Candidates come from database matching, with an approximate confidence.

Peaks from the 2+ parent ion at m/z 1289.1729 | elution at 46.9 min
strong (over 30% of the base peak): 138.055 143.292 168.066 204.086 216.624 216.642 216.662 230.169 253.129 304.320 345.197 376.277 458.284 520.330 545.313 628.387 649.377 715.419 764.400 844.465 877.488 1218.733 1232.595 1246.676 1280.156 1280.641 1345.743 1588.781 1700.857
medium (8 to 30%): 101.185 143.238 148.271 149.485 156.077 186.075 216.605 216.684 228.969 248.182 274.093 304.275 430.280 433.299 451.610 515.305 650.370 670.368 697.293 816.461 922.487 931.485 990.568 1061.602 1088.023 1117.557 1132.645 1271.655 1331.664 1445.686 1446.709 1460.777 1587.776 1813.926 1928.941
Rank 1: [+229.1629]-DLGLSESGEDVNAAILDESGK[+229.1629]
Probability: 0.99
Alternatives: none
Modified residues: a TMT 6/10/11-plex tag on the N-terminus and a TMT 6/10/11-plex tag on K21 | Formula: C103[13C]8H183N25[15N]2O42 | Precursor error: +3.5 ppm | Intensity explained: 58% | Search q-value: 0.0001 | Protein match: Protein disulfide-isomerase A4 (Pdia4, P38659) | Species: Rattus norvegicus | Neutral mass: 2576.331 Da | Residues whose order the peaks leave open: G8-E9
Marked peaks:
y4: 649.38
b10: 1232.60
y6: 877.49
b1: 345.20
whole tag: 230.17
parent-NH3++: 1280.64
b4: 628.39
y5: 764.40
y3: 520.33
parent-H2O++: 1280.16
b6: 844.47
y11: 1345.74
b2: 458.28
y10: 1246.68
y1: 376.28
b15: 1700.86
b14 M+1: 1588.78
b5: 715.42
y7: 990.57
y8: 1061.60
b9: 1117.56
y12: 1460.78
y2: 433.30
b3: 515.31
b14: 1587.78
b12: 1445.69
b11: 1331.66
b7: 931.49
b17: 1928.94
y9: 1132.65
b16: 1813.93
a2: 430.28

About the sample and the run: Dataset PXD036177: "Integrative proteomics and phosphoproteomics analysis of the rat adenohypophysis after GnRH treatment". The sample derives from Rattus norvegicus. Sample details: material: adenohypophysis; multiplexed conditions: negative control and GnRH (gonadorelin) treated. The enzyme used for digestion was trypsin. Peptides were fragmented with HCD and the spectra were recorded on Q Exactive HF.